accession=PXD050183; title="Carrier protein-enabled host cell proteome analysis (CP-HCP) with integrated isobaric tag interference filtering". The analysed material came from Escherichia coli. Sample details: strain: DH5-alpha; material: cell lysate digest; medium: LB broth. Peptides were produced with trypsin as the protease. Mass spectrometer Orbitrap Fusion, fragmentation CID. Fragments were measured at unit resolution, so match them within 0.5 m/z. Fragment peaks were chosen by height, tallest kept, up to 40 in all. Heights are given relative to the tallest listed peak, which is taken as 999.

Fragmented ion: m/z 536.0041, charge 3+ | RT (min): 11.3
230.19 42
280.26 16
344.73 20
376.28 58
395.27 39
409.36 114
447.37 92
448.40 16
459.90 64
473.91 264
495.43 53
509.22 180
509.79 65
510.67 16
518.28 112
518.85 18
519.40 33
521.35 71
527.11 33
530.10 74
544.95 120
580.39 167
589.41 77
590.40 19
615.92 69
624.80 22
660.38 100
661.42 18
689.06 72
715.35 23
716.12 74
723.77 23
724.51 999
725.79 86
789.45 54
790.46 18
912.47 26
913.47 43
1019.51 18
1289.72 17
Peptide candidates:
  [TMT6plex]-K[TMT6plex]TEEAAAAK[TMT6plex]	confident
Elemental formula: C62[13C]12H127N14[15N]3O21
Precursor mass error: +12.4 ppm
Explained intensity: 49%
Backbone bonds with an ion: 8 of 8
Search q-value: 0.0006
From protein: ATP-binding protein Uup (uup, P43672)
Protein's organism: Escherichia coli
Residues whose order the peaks leave open: none
Peaks accounted for: 344.73 (b2 2+) | 376.28 (y1) | 395.27 (y6 2+) | 409.36 (b3 2+) | 447.37 (y2) | 448.40 (y2 isotope) | 459.90 (y7 2+) | 473.91 (b4 2+) | 509.22 (b5 2+) | 518.28 (y3) | 530.10 (prec-H2O 3+) | 544.95 (b6 2+) | 580.39 (b7 2+) | 589.41 (y4) | 590.40 (y4 isotope) | 615.92 (b8 2+) | 660.38 (y5) | 661.42 (y5 isotope) | 789.45 (y6) | 790.46 (y6 isotope) | 1019.51 (y8)